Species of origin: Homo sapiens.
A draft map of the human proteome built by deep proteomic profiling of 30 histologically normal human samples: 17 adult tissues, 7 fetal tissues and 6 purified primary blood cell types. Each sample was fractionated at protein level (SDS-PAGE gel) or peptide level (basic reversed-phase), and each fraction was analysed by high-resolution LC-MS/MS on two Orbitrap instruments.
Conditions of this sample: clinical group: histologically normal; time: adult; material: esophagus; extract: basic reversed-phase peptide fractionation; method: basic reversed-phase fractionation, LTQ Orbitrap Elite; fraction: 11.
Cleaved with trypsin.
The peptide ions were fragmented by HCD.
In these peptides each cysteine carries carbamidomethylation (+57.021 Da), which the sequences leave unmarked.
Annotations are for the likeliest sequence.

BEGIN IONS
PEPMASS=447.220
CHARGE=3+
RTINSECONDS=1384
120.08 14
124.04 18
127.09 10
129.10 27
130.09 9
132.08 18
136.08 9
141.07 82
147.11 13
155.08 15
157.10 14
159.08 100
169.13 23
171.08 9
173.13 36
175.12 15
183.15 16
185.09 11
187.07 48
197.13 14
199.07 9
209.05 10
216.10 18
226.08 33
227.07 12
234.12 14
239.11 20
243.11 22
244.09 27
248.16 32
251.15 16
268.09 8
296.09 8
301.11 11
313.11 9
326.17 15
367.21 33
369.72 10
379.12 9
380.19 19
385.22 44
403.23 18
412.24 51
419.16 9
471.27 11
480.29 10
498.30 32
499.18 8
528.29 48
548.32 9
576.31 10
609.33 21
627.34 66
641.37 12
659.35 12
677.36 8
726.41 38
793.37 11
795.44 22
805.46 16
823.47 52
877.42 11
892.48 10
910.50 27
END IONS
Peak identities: 147.11 (y1 +K); 248.16 (y2 +T); 385.22 (y3 +H); 498.30 (y4 +L); 627.34 (y5 +E); 726.41 (y6 +V); 823.47 (y7 +P); 412.24 (y7^2); 910.50 (y8 +S); 187.07 (b2 +GE); 301.11 (b3 +N); 129.10 (y1-H2O); 130.09 (y1-NH3); 367.21 (y3-H2O); 480.29 (y4-H2O); 609.33 (y5-H2O); 805.46 (y7-H2O); 403.23 (y7-H2O^2); 892.48 (y8-H2O); 499.18 (b5-H2O); 159.08 (a2); 157.10 (int SP-CO); 169.13 (int PV-CO); 185.09 (int SP); 197.13 (int PV); 216.10 (int EN-CO); 226.08 (int EN-H2O); 239.11 (int HT); 244.09 (int EN); 251.15 (int LH); 326.17 (int PVE); 380.19 (int ELH); 576.31 (int PVELH); 677.36 (int PVELHT)
Sequence: GENQ[Deamidated]SPVELHTK
Confidence: favoured
Not ruled out: GEN[Deamidated]QSPVELHTK [outside chance]
Protein's organism: Homo sapiens | Measured neutral mass: 1338.638 Da